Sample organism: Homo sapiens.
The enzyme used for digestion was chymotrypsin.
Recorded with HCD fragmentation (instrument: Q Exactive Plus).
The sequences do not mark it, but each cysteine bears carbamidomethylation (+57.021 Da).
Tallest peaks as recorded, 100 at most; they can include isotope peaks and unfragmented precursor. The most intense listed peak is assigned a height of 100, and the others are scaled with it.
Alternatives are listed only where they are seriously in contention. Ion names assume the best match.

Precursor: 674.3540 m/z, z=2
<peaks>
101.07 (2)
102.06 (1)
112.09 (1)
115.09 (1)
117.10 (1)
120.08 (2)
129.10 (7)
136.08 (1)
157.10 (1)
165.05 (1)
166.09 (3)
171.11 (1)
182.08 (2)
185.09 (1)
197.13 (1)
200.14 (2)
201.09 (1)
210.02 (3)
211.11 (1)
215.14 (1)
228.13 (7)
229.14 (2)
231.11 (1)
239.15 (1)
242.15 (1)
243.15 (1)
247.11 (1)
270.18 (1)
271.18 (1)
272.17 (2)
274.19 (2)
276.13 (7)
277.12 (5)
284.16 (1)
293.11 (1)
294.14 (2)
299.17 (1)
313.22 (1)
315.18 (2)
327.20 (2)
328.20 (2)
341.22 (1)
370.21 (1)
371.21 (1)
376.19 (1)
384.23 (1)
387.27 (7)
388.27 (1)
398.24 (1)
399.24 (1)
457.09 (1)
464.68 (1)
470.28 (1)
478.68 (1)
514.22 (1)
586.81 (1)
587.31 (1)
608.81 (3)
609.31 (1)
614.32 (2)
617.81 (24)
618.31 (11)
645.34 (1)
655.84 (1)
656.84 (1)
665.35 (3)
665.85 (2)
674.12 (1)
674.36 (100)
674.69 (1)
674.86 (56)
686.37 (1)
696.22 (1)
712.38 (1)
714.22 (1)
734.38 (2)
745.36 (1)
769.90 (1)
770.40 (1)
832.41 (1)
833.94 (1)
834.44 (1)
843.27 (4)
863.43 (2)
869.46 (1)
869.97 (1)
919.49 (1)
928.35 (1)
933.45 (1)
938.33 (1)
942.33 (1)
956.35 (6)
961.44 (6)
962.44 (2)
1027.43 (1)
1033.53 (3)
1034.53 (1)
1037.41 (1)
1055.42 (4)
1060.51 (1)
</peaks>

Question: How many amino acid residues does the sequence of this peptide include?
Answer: Residue count: 12.

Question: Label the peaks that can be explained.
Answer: 102.06 = Imm-E, 112.09 = Imm-R-17, 271.18 = y2-17, 315.18 = b3, 387.27 = y3, 388.27 = y3+i, 586.81 = y10-17^2, 587.31 = y10-17^2+i, 608.81 = b11^2, 609.31 = b11^2+i, 614.32 = b6, 665.35 = precursor-18^2, 665.85 = precursor-18^2+i, 674.36 = precursor^2, 674.86 = precursor^2+i, 734.38 = y6, 745.36 = b7, 832.41 = b8, 863.43 = y7, 933.45 = a9, 961.44 = b9, 962.44 = b9+i, 1033.53 = y9, 1034.53 = y9+i, 1060.51 = b10

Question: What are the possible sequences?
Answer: ASRGIEMSEVRL - very strong, 99%

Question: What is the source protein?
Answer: Dihydrolipoyl dehydrogenase, mitochondrial (DLD, P09622), residues 107 to 118.

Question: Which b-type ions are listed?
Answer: b3, b6, b7, b8, b9, b10 and b11.

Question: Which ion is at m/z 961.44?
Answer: m/z 961.44: b9, the first 9 residues (ASRGIEMSE), charge 1+.